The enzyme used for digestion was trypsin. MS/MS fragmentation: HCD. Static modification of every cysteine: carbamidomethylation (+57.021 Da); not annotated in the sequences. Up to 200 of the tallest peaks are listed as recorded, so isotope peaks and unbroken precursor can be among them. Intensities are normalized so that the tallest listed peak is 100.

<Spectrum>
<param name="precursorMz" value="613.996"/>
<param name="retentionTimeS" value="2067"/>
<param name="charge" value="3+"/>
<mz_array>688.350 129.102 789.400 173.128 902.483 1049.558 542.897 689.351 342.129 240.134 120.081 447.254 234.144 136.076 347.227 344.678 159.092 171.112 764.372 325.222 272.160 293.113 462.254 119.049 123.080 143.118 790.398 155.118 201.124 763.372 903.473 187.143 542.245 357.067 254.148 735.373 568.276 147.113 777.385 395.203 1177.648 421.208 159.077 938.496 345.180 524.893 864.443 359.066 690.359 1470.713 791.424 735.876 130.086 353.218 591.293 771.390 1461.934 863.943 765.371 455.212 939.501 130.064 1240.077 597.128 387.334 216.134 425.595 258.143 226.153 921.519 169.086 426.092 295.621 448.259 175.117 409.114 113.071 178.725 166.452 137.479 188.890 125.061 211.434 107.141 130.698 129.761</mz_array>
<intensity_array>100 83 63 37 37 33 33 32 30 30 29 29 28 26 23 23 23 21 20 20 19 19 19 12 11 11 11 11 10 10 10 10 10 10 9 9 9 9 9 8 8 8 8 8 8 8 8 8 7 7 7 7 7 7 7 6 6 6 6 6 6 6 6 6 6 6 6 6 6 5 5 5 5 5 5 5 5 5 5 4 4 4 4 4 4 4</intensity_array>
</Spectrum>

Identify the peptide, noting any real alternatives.
LGTVYEKFITPEDLSK
Estimated probability: 0.99
Runners-up: nothing close

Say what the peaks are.
120.081  imm. F
129.102  y_1-H2O
130.086  y_1-NH3
136.076  imm. Y
143.118  a_2
147.113  y_1
159.077  int. GT
171.112  b_2
173.128  int. TV-CO
201.124  int. TV
216.134  y_2-H2O
234.144  y_2
240.134  int. EK-H2O
254.148  b_3-H2O
258.143  int. EK
272.160  b_3
293.113  int. YE
342.129  int. PED
344.678  y_6(2+)
345.180  y_6(2+)+i
347.227  y_3
353.218  b_4-H2O
395.203  y_7(2+)
421.208  int. YEK
455.212  int. PEDL
462.254  y_4
542.245  int. PEDLS
568.276  int. YEKF
591.293  y_5
688.350  y_6
689.351  y_6+i
690.359  y_6+2i
735.373  y_12(2+)
735.876  y_12(2+)+i
771.390  y_7-H2O
789.400  y_7
790.398  y_7+i
791.424  b_7
863.943  y_15(2+)
864.443  y_15(2+)+i
902.483  y_8
938.496  b_8
939.501  b_8+i
1049.558  y_9
1177.648  y_10

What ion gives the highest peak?
m/z 688.350 is assigned as y_6, that is, the last 6 residues (PEDLSK), charge 1+.